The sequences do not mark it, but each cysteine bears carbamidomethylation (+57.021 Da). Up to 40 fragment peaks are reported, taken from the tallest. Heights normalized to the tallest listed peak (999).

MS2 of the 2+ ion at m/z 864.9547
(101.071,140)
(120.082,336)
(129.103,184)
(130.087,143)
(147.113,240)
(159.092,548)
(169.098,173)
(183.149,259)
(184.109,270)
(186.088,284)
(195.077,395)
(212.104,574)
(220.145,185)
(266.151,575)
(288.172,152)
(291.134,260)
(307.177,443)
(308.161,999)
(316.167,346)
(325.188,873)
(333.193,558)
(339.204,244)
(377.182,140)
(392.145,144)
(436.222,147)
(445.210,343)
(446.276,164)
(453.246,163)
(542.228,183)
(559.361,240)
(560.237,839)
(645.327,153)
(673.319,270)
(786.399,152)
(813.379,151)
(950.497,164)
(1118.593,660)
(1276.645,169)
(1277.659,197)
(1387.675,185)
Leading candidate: NPLQGTPAFEDLLWK
Estimated confidence: near certain
Modifications: none | Mass error: +3.8 ppm | Share of listed intensity explained: 79% | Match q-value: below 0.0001 | Measured neutral mass: 1727.895 Da | Residues the ladder does not order: N1-P2, G5-T6, P7-A8, F9-D11
Ion assignments: 101.071 Imm-Q, 120.082 Imm-F, 129.103 y1-H2O, 130.087 y1-NH3, 147.113 y1, 159.092 Imm-W, 169.098 int(PA), 184.109 a2, 186.088 int(QG), 195.077 b2-NH3, 212.104 b2, 307.177 b3-H2O, 308.161 b3-NH3, 316.167 y2-NH3, 325.188 b3, 333.193 y2, 339.204 int(PLQ), 392.145 int(FED), 436.222 b4-NH3, 445.210 int(PAFE), 446.276 y3, 453.246 b4, 559.361 y4, 560.237 int(PAFED), 673.319 int(PAFEDL), 786.399 y6-NH3, 950.497 y7, 1118.593 y9

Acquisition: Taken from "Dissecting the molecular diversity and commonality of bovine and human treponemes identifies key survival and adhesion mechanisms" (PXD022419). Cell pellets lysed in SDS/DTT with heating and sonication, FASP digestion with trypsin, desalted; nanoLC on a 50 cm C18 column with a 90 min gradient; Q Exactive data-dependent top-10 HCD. Conditions of this sample: material: cell pellet. The digest was prepared with trypsin. Instrument | Q Exactive.